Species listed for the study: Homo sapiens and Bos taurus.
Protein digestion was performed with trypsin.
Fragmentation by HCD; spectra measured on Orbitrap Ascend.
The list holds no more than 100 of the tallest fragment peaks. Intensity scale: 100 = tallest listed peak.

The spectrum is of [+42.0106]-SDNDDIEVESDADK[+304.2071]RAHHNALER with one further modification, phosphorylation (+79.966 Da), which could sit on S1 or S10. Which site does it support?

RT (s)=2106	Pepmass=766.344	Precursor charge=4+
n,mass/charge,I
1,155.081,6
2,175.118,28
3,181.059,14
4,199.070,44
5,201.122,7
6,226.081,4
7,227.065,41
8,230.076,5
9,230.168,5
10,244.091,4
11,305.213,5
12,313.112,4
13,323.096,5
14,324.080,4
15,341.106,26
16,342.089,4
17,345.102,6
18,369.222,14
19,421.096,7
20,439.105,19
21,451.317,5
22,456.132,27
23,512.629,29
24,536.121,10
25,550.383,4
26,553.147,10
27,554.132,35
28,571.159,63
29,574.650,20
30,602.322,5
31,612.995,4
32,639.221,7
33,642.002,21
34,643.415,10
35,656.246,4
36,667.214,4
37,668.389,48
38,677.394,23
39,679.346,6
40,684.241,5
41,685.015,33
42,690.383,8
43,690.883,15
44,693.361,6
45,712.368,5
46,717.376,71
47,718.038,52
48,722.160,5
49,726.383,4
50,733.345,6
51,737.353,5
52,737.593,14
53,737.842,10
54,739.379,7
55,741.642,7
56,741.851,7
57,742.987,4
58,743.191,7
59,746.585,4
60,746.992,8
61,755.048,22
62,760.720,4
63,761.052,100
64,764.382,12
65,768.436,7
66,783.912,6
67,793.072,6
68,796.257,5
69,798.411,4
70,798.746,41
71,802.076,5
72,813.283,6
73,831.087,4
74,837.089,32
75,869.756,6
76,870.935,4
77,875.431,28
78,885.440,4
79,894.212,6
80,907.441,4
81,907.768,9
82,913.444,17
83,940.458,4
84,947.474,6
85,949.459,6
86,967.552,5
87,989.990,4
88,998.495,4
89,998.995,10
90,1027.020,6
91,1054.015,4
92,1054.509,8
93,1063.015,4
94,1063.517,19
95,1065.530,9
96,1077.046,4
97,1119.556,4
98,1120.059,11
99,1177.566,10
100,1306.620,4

The site turns out to be S1: [+42.0106]-S[+79.9663]DNDDIEVESDADK[+304.2071]RAHHNALER. Agreement with y16³⁺ at 718.038, y17³⁺ at 761.052 and y18³⁺ at 798.746 is found for S1 but not for S10.

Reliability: 0.99
Fragment ions: y1 = 175.12, b2-H3PO4 = 227.07, int. DN = 230.08, cleaved tag = 305.21, b3-H3PO4 = 341.11, int. DND = 345.10, b4-H3PO4 = 456.13, y10³⁺ = 512.63, b5-H3PO4 = 571.16, y12³⁺ = 574.65, y5 = 602.32, y13³⁺ = 613.00, y14³⁺ = 642.00, b6-H3PO4 = 684.24, y15³⁺ = 685.02, y16³⁺ = 718.04, y6 = 739.38, p-H3PO4⁴⁺ = 741.85, y17³⁺ = 761.05, y10²⁺ = 768.44, y18³⁺ = 798.75, b7-H3PO4 = 813.28, y19³⁺ = 837.09, y20³⁺ = 875.43, y21³⁺ = 913.44, y8 = 947.47, y15²⁺ = 1027.02